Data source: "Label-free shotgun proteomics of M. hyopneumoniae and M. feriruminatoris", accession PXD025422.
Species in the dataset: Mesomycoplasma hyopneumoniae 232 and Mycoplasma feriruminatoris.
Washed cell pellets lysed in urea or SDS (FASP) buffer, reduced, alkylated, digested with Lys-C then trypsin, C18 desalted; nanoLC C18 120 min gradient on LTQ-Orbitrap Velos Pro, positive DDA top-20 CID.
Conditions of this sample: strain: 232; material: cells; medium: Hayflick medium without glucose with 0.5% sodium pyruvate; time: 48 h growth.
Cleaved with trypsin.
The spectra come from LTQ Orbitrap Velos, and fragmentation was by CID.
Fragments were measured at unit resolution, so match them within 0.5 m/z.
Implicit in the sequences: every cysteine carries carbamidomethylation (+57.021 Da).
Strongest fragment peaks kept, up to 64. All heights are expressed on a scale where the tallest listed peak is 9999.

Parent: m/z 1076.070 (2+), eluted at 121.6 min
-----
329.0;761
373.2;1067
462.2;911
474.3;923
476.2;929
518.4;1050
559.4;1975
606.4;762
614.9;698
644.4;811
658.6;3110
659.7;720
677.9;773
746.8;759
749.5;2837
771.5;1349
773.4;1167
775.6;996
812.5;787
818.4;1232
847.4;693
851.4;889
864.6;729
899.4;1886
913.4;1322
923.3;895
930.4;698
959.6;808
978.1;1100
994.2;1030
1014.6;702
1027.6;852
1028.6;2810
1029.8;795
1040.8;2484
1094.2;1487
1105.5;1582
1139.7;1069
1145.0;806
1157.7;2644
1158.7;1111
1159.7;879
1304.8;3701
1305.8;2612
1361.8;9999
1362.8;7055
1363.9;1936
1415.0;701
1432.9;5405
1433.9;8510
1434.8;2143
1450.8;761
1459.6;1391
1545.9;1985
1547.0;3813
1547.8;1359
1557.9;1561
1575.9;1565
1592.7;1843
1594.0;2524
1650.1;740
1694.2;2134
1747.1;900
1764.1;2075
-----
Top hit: IGSNSFIAGFEEQLVGLEIK 99%
Modifications: none
Elemental formula: C98H155N23O31
Theoretical neutral mass: 2150.1259 Da
Share of listed intensity explained: 44%
Cleavages seen: 10 of 19
Taxon: Mesomycoplasma hyopneumoniae
Precursor neutral mass: 2150.125 Da
Residues the ladder does not order: I1-F6, E12-Q13, L17-K20
Fragment ions:
mz,ion
559.4,y5
606.4,b6
658.6,y6
659.7,y6+i
771.5,y7
773.4,b8-NH3
1028.6,y9
1029.8,y9+i
1139.7,y10-H2O
1157.7,y10
1158.7,y10+i
1304.8,y11
1305.8,y11+i
1361.8,y12
1362.8,y12+i
1415.0,y13-H2O
1432.9,y13
1545.9,y14
1575.9,b15-NH3
1650.1,b16